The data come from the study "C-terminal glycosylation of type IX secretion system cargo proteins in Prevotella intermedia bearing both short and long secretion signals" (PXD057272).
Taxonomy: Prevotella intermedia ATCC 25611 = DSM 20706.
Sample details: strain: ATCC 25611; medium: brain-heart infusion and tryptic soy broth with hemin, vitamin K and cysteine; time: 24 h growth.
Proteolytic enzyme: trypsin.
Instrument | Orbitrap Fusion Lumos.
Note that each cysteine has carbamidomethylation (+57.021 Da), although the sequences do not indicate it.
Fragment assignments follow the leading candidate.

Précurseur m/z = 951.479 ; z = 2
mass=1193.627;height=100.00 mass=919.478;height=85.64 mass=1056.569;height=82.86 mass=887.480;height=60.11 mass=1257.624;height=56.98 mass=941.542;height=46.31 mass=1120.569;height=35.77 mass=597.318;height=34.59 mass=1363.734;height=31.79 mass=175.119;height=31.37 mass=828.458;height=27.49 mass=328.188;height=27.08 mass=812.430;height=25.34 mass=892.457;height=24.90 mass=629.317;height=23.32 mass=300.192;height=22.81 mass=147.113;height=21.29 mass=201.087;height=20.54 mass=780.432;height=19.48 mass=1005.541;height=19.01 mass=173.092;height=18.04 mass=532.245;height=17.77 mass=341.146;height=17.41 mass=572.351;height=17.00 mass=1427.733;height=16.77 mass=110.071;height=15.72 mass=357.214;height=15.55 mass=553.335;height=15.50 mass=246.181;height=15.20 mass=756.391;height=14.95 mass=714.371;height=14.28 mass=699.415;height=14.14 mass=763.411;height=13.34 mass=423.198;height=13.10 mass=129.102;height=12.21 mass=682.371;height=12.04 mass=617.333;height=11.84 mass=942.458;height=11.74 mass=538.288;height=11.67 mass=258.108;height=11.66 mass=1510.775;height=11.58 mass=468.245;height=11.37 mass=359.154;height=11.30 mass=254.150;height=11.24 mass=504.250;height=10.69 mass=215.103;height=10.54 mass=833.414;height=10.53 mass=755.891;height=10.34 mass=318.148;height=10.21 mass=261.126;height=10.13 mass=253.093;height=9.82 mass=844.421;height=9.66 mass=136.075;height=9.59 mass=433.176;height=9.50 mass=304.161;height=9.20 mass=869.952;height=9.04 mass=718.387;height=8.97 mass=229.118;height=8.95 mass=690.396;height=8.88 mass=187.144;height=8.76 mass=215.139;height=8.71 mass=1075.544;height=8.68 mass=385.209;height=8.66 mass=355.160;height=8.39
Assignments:
- 175.119: y1
- 763.411: y6
- 892.457: y7
- 1005.541: y8
- 1120.569: y9
- 1257.624: y10
- 629.317: y10^2
- 1427.733: y12
- 714.371: y12^2
- 215.103: b2
- 328.188: b3
- 532.245: b5
- 699.415: y6-64
- 828.458: y7-64
- 941.542: y8-64
- 1056.569: y9-64
- 1193.627: y10-64
- 597.318: y10-64^2
- 1363.734: y12-64
- 682.371: y12-64^2
- 1510.775: y13-64
- 468.245: b5-64
- 718.387: b7-64
- 833.414: b8-64
- 1075.544: b10-64
- 300.192: a3
- 504.250: a5
- 919.478: precursor-64^2
- 318.148: int LM[Oxidation]G
- 423.198: int GIHD
- 433.176: int DLM[Oxidation]G
- 110.071: H immonium
Putative peptide: VDLM[Oxidation]GIHDIETM[Oxidation]NLIR
Conf.: 0.99
Alternative assignments: none found
PTMs: oxidation on M4 and oxidation on M12
Cleavages seen: 10 of 15
Measured neutral mass: 1900.943 Da